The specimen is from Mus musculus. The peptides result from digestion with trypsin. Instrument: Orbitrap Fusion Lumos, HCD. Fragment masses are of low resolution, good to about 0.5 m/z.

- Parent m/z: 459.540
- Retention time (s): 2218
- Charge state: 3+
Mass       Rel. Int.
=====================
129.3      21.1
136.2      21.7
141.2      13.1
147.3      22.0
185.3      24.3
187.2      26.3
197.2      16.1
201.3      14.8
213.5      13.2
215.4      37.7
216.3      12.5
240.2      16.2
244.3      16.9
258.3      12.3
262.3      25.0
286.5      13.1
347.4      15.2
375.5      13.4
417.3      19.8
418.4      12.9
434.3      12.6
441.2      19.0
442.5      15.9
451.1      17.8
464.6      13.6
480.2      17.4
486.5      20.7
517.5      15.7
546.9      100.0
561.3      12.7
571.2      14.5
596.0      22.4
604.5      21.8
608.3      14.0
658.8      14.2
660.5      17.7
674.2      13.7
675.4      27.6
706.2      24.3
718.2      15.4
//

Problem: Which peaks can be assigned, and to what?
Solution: 187.2 [b_2]; 262.3 [y_2]; 596.0 [y_10++]; 136.2 [imm Y]; 347.4 [b_6++]; 571.2 [y_5]; 464.6 [y_8++]; 434.3 [y_4]

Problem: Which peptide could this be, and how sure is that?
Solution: ADVYEDIHGDSR
Probability: 0.98

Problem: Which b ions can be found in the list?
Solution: b2 and b6.

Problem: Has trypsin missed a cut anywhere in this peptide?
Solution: There are none.

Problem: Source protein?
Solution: SURP and G-patch domain-containing protein 2 (Sugp2, Q8CH09), residues 48 to 59.